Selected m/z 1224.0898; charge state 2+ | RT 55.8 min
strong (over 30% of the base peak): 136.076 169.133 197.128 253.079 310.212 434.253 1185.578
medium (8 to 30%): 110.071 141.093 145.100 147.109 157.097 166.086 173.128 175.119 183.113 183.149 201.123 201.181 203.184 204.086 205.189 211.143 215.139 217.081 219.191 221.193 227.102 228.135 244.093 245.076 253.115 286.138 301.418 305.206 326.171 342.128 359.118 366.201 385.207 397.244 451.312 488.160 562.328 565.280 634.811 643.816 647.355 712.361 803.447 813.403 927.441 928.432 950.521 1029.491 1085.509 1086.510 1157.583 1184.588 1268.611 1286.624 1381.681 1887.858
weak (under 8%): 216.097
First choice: (+304.21)-EMFTNTGVTINEDEPVISF
Confidence in the match: 0.99
Other candidates: nothing close
Modified residues: an iTRAQ 8-plex tag on the N-terminus
Theoretical neutral mass: 2446.1881 Da
Precursor error: -9.4 ppm
Intensity explained: 18%
Cleavages seen: 10 of 18
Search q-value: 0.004
Cleavage: one end was not made by the enzyme
Fragment ions: 166.086 -> y1, 253.115 -> y2, 366.201 -> y3, 434.253 -> b1, 562.328 -> y5, 712.361 -> b3, 813.403 -> b4, 927.441 -> b5, 1085.509 -> b7, 1184.588 -> b8, 1268.611 -> b9-NH3, 1381.681 -> b10-NH3

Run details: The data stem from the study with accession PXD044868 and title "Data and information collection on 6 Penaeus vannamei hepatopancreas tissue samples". The origin of the sample is Penaeus vannamei. Recorded for this sample: material: hepatopancreas; treatment: white spot syndrome virus infection; time: 12 h post infection. The proteins had been digested by trypsin. Data acquired on Q Exactive HF.